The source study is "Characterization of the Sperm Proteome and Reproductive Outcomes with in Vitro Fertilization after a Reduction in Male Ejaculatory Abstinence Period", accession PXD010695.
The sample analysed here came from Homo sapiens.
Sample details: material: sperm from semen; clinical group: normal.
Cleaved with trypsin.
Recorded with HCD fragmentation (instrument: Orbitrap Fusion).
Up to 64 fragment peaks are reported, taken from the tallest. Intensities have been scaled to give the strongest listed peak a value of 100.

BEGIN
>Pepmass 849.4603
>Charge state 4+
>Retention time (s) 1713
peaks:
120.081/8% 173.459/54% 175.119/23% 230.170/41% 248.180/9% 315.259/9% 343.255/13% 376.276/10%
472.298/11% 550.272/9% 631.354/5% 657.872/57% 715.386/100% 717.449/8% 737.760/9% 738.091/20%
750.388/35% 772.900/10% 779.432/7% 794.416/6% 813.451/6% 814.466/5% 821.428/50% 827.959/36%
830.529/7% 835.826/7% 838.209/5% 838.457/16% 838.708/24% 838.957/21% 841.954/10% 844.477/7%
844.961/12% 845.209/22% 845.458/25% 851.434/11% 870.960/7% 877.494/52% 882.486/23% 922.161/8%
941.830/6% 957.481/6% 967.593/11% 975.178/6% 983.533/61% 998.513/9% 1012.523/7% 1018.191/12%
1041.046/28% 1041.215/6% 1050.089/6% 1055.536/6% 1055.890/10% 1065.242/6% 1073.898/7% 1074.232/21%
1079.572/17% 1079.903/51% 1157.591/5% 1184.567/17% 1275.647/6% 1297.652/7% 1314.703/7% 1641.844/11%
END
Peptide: [+229.1629]-IEYDTFGELK[+229.1629]VPN[+0.9840]DK[+229.1629]YYGAQTVR
Chance of being right: 99%
PTMs: a TMT 6/10/11-plex tag on the N-terminus, a TMT 6/10/11-plex tag on K10, deamidation on N13 and a TMT 6/10/11-plex tag on K15
Chemical formula: C147[13C]12H243N32[15N]3O46
Precursor neutral mass: 3393.812 Da
Residues whose order the peaks leave open: Y3-D4, G7-E8, G18-T21
Annotation: 120.081 = imm F, 175.119 = y1, 230.170 = tag ion, 315.259 = a1, 343.255 = b1, 472.298 = b2, 631.354 = y6, 657.872 = y9++, 715.386 = y10++, 737.760 = y15+++, 738.091 = y15+++ iso1, 750.388 = b4, 772.900 = y11++, 794.416 = y7, 813.451 = b15+++, 821.428 = y12++, 827.959 = b10++, 844.961 = precursor-H2O++++, 845.209 = precursor-NH3++++, 845.458 = precursor-NH3++++ iso1, 851.434 = b5, 870.960 = y13++, 877.494 = b11++, 882.486 = y19+++, 922.161 = b17+++, 957.481 = y8, 975.178 = y21+++, 983.533 = b13++, 998.513 = b6, 1018.191 = y22+++, 1041.046 = b14++, 1041.215 = b21+++, 1074.232 = b22+++, 1184.567 = b8, 1297.652 = b9, 1314.703 = y19-NH3++, 1641.844 = y12